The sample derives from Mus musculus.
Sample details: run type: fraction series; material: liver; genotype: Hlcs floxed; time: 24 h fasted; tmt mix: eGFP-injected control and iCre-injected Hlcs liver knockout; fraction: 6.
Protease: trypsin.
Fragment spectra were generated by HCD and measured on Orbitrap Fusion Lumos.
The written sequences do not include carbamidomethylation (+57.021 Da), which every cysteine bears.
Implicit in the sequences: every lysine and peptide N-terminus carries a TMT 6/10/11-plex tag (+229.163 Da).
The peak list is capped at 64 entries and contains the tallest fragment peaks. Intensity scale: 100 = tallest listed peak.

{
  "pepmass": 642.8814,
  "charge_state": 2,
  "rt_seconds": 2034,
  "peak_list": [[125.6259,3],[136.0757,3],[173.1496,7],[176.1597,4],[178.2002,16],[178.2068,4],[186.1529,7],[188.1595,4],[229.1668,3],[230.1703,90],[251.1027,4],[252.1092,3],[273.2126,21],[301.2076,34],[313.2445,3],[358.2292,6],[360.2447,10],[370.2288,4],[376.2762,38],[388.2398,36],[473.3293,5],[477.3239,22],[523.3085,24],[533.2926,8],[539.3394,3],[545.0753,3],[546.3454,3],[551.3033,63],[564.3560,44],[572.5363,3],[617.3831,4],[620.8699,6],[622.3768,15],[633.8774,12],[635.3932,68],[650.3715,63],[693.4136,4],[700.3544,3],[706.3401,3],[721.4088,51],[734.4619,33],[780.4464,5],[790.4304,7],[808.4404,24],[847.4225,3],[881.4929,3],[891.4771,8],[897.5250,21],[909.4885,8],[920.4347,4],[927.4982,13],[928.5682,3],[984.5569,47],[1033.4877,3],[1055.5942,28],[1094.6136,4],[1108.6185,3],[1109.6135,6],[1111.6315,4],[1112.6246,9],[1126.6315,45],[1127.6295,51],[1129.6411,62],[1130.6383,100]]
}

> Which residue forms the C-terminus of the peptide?
Lysine, written K.

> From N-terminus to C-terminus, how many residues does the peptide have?
Peptide length = 8 residues.

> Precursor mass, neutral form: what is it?
The calculation (m/z − 1.00728) × 2 returns 1283.748 Da.

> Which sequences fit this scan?
* ASYVASTK [near certain, 99%]

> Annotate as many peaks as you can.
376.2762 (y1); 477.3239 (y2); 564.3560 (y3); 635.3932 (y4); 734.4619 (y5); 897.5250 (y6); 984.5569 (y7); 301.2076 (b1); 388.2398 (b2); 551.3033 (b3); 650.3715 (b4); 721.4088 (b5); 808.4404 (b6); 909.4885 (b7); 546.3454 (y3-H2O); 617.3831 (y4-H2O); 370.2288 (b2-H2O); 533.2926 (b3-H2O); 790.4304 (b6-H2O); 891.4771 (b7-H2O); 273.2126 (a1); 360.2447 (a2); 523.3085 (a3); 622.3768 (a4); 693.4136 (a5); 780.4464 (a6); 881.4929 (a7); 633.8774 (precursor-H2O^2+); 251.1027 (SY internal); 136.0757 (Imm-Y); 230.1703 (tag ion)